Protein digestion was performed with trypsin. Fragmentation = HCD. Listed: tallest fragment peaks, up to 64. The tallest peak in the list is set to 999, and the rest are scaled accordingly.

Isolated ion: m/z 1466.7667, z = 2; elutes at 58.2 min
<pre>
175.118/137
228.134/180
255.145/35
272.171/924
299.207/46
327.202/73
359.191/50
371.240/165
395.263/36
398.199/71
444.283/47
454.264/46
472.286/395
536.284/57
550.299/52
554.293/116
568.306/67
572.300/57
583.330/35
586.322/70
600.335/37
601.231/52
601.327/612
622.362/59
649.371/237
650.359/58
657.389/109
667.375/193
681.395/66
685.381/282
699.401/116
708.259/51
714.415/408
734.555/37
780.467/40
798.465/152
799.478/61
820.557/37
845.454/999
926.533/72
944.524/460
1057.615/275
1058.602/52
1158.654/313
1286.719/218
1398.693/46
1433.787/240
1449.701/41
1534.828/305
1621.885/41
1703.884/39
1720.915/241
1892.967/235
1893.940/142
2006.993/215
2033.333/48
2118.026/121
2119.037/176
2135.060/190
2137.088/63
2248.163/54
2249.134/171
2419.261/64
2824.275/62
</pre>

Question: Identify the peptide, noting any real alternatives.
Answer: AGVVSTGLIQNGDWTFQTLVMLETVPR
Conf.: 99%
Competing matches: none

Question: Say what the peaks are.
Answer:
845.454  y7
272.171  y2
601.327  y5
944.524  y8
714.415  y6
472.286  y4
1158.654  y10
1534.828  y13
685.381  b8
1057.615  y9
1720.915  y14
1433.787  y12
1892.967  y16
1286.719  y11
2006.993  y17
667.375  b8-H2O
2135.060  y18
228.134  b3
2119.037  y18-NH3 13C
371.240  y3
798.465  b9
175.118  y1
2118.026  y18-NH3
554.293  b7-H2O
657.389  a8
327.202  b4
926.533  b10
572.300  b7
2248.163  y19
359.191  internal-STGL
299.207  a4
1398.693  b14
780.467  b9-H2O
1703.884  y14-NH3
255.145  y2-NH3
583.330  y5-H2O

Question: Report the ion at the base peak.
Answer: Assignment for m/z 845.454: y7, i.e. the last 7 residues (MLETVPR), charge 1+.

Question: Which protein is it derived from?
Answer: HLA class II histocompatibility antigen, DR beta 3 chain (HLA-DRB3, P79483), residues 169 to 195; the same sequence is also encoded elsewhere (other genes: 2).

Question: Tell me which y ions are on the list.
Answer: y1, y2, y3, y4, y5, y6, y7, y8, y9, y10, y11, y12, y13, y14, y16, y17, y18 and y19.

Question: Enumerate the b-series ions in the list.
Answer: b3, b4, b7, b8, b9, b10 and b14.